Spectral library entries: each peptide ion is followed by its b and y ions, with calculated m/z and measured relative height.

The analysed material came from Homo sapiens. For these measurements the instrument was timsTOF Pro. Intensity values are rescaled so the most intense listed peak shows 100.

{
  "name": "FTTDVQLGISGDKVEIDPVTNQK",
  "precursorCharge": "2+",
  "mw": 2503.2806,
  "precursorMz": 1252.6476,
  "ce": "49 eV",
  "peaks": [[389.214,70,"y3"],[490.262,93,"y4"],[686.383,100,"y6"],[801.410,93,"y7"],[914.494,52,"y8"],[1043.537,76,"y9"],[1234.595,87,"b12"]]
}

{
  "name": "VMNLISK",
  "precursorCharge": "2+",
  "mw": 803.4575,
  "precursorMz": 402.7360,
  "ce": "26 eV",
  "peaks": [[234.145,100,"y2"],[347.229,45,"y3"],[460.313,58,"y4"],[574.356,44,"y5"],[705.396,46,"y6"]]
}

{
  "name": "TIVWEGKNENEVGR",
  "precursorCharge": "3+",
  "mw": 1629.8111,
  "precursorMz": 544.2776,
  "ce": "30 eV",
  "peaks": [[215.139,38,"b2"],[314.207,99,"b3"],[331.209,81,"y3"],[460.251,37,"y4"],[473.241,96,"y8^2"],[529.269,47,"b9^2"],[574.294,30,"y5"],[659.313,72,"y11^2"],[700.346,100,"b12^2"],[703.337,48,"y6"],[708.847,89,"y12^2"],[817.380,77,"y7"],[1002.496,37,"y9"],[1131.539,45,"y10"],[1317.618,59,"y11"]]
}

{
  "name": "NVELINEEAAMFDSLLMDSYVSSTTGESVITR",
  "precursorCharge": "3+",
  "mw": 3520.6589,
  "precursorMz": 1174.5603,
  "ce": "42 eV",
  "peaks": [[343.161,88,"b3"],[389.251,73,"y3"],[456.245,98,"b4"],[488.319,77,"y4"],[569.329,96,"b5"],[575.351,49,"y5"],[618.825,100,"y12^2"],[683.372,67,"b6"],[812.415,39,"b7"],[862.463,40,"y8"],[941.457,45,"b8"],[963.511,40,"y9"],[1012.495,18,"b9"],[1050.543,48,"y10"],[1081.020,79,"y20^2"],[1083.532,91,"b10"],[1137.575,43,"y11"],[1214.572,45,"b11"],[1236.643,70,"y12"],[1361.641,21,"b12"],[1601.765,60,"y15"]]
}

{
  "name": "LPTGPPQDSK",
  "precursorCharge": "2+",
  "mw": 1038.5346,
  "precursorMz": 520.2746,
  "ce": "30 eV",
  "peaks": [[234.145,100,"y2"],[369.213,83,"b4"],[477.230,82,"y4"],[574.283,68,"y5"],[829.405,77,"y8"]]
}

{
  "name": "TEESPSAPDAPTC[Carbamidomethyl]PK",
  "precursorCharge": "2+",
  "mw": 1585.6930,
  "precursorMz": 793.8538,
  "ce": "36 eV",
  "peaks": [[360.140,58,"b3"],[404.196,84,"y3"],[447.172,60,"b4"],[602.297,100,"y5"],[631.257,60,"b6"],[673.334,58,"y6"],[702.294,59,"b7"],[885.413,64,"y8"],[956.451,45,"y9"],[1043.483,70,"y10"],[1140.535,81,"y11"],[1356.610,32,"y13"]]
}

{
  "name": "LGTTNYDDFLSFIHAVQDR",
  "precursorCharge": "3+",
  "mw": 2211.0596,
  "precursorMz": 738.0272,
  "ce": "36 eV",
  "peaks": [[373.208,100,"b4"],[517.273,79,"y4"],[588.310,35,"y5"],[593.322,37,"y10^2"],[724.370,85,"y12^2"],[725.369,87,"y6"],[781.884,75,"y13^2"],[838.453,14,"y7"],[897.938,53,"b16^2"],[970.961,95,"y16^2"],[1072.553,82,"y9"]]
}

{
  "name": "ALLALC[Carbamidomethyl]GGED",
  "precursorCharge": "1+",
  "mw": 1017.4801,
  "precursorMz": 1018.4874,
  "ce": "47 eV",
  "peaks": [[369.250,53,"b4"],[377.130,45,"y4"],[482.334,88,"b5"],[537.161,60,"y5"],[642.364,60,"b6"],[650.245,78,"y6"],[699.386,55,"b7"],[721.282,100,"y7"],[834.366,62,"y8"],[885.450,44,"b9"],[947.450,53,"y9"]]
}